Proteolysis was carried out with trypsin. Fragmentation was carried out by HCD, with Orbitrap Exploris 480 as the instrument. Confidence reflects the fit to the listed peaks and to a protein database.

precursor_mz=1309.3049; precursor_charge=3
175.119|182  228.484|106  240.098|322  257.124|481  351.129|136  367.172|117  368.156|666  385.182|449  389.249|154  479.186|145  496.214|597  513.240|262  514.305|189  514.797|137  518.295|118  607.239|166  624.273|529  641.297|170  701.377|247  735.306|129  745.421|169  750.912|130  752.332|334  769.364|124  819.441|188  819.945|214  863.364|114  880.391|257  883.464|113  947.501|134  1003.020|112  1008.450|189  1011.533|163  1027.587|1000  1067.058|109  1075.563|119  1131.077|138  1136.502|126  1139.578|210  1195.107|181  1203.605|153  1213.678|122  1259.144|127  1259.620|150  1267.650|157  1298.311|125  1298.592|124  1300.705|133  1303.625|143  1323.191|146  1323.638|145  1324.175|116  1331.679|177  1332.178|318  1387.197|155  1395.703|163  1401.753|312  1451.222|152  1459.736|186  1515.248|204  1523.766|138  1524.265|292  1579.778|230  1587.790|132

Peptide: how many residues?
The peptide has 32 residues.

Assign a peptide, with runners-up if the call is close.
(pyro)-QQQQQQQQQQQQQQQQQQHVTSWPGKQVETLR - 99%

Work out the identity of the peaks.
175.119 [y1 +R] | 389.249 [y3 +TL] | 518.295 [y4 +E] | 745.421 [y6 +QV] | 1027.587 [y9 +PGK] | 514.305 [y9 2+] | 1213.678 [y10 +W] | 1300.705 [y11 +S] | 1401.753 [y12 +T] | 701.377 [y12 2+] | 750.912 [y13 2+ +V] | 819.441 [y14 2+ +H] | 883.464 [y15 2+ +Q] | 947.501 [y16 2+ +Q] | 1011.533 [y17 2+ +Q] | 1075.563 [y18 2+ +Q] | 1139.578 [y19 2+ +Q] | 1203.605 [y20 2+ +Q] | 1267.650 [y21 2+ +Q] | 1331.679 [y22 2+ +Q] | 1395.703 [y23 2+ +Q] | 1459.736 [y24 2+ +Q] | 1523.766 [y25 2+ +Q] | 1587.790 [y26 2+ +Q] | 240.098 [b2 +(pyro)-QQ] | 368.156 [b3 +Q] | 496.214 [b4 +Q] | 624.273 [b5 +Q] | 752.332 [b6 +Q] | 880.391 [b7 +Q] | 1008.450 [b8 +Q] | 1136.502 [b9 +Q] | 1003.020 [y17-NH3 2+] | 1067.058 [y18-NH3 2+] | 1131.077 [y19-NH3 2+] | 1195.107 [y20-NH3 2+] | 1259.144 [y21-NH3 2+] | 1387.197 [y23-NH3 2+] | 1451.222 [y24-NH3 2+] | 1515.248 [y25-NH3 2+] | 351.129 [b3-NH3] | 479.186 [b4-NH3] | 607.239 [b5-NH3] | 735.306 [b6-NH3] | 863.364 [b7-NH3] | 1303.625 [p-NH3 3+] | 257.124 [int. QQ] | 385.182 [int. QQQ] | 513.240 [int. QQQQ] | 819.945 [y14 2+ 13C] | 1332.178 [y22 2+ 13C] | 1524.265 [y25 2+ 13C]

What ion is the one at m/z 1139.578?
m/z 1139.578 corresponds to y19 2+, i.e. the last 19 residues (QQQQQHVTSWPGKQVETLR), charge 2+.

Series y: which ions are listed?
y1, y3, y4, y6, y9, y10, y11, y12, y13, y14, y15, y16, y17, y18, y19, y20, y21, y22, y23, y24, y25 and y26.